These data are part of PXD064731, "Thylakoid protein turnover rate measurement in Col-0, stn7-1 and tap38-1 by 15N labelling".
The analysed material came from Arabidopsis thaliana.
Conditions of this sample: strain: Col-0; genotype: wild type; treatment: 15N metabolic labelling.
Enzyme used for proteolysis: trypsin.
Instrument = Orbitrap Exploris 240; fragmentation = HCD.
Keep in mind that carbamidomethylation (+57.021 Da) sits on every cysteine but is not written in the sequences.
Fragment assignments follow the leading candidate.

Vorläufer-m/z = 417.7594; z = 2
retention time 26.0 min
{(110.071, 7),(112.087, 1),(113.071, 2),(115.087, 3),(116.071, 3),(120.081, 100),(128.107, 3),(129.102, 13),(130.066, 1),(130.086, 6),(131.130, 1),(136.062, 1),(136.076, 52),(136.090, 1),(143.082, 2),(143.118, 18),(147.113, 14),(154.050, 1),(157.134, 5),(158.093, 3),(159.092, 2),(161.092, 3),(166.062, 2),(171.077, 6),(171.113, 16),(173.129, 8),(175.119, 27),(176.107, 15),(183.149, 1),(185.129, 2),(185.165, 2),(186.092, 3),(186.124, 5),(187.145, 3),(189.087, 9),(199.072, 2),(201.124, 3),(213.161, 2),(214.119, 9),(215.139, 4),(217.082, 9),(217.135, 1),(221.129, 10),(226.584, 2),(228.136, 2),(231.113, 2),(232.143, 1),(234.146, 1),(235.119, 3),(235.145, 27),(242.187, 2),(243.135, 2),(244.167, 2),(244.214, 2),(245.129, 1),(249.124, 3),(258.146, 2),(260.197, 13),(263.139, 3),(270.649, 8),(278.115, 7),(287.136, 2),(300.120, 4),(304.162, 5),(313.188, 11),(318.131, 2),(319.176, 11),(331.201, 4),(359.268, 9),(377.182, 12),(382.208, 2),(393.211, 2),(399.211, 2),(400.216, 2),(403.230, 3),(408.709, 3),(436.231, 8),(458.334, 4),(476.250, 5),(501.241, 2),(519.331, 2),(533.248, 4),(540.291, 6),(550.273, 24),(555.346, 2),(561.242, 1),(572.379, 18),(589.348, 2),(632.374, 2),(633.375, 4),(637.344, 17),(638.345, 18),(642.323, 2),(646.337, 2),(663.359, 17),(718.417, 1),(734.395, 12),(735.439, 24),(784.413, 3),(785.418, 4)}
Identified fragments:
y1 147.113
y2 260.197
y3 359.268
y4 458.334
y5 572.379
y6 735.439
b2 263.139
b3 377.182
b4 476.250
y1-H2O 129.102
y1-NH3 130.086
y2-H2O 242.187
y5-NH3 555.346
y6-NH3 718.417
b2-H2O 245.129
a2 235.145
internal NVV 313.188
imm(Y) 136.076
Best match: VYNVVLK
Chance of being right: 0.99
Monoisotopic mass: 833.5011 Da
Error: +3.8 ppm
Share of listed intensity explained: 30%
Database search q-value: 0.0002
Precursor neutral mass: 833.504 Da
Order not shown by the fragments: none